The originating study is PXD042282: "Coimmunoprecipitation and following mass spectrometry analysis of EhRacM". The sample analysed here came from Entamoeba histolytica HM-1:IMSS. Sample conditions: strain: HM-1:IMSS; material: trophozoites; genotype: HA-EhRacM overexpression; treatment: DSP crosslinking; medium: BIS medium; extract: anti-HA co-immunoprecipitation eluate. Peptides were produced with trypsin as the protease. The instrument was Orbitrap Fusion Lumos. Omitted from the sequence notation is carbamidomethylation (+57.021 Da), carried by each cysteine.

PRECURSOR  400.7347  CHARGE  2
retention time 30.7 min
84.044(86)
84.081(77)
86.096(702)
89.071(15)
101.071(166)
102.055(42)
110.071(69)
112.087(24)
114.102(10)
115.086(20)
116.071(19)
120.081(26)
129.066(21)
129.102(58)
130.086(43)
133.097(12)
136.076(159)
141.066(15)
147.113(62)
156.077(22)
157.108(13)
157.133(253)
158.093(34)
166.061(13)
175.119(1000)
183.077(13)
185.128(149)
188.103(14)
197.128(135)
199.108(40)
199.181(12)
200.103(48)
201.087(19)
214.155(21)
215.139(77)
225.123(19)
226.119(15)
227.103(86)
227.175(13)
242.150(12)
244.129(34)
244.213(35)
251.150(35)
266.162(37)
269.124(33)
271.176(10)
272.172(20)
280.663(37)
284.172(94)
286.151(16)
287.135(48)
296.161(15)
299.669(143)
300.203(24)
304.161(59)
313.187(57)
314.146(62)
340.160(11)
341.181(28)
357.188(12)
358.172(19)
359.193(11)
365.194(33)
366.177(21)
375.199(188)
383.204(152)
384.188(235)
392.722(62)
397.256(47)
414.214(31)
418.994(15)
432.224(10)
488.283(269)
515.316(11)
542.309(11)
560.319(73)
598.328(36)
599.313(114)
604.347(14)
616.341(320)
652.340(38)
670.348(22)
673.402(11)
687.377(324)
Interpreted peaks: 175.119 -> y1 | 304.161 -> y2 | 375.199 -> y3 | 488.283 -> y4 | 616.341 -> y5 | 687.377 -> y6 | 185.128 -> b2 | 313.187 -> b3 | 157.108 -> y1-H2O | 158.093 -> y1-NH3 | 286.151 -> y2-H2O | 287.135 -> y2-NH3 | 357.188 -> y3-H2O | 358.172 -> y3-NH3 | 598.328 -> y5-H2O | 599.313 -> y5-NH3 | 299.669 -> y5-H2O^2 | 670.348 -> y6-NH3 | 296.161 -> b3-NH3 | 157.133 -> a2 | 183.077 -> internal-AE-H2O | 200.103 -> internal-AQ | 201.087 -> internal-AE | 214.155 -> internal-QL-CO | 242.150 -> internal-QL | 84.044 -> Imm-E-H2O | 86.096 -> Imm-L/I | 101.071 -> Imm-Q | 102.055 -> Imm-E | 112.087 -> Imm-R-NH3
Possible identities:
1) LAQLAER 98%
Molecular formula: C34H61N11O11
Monoisotopic mass: 799.4552 Da
Precursor mass error: -0.4 ppm
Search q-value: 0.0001
Neutral mass: 799.455 Da
Stretches of unproven order: none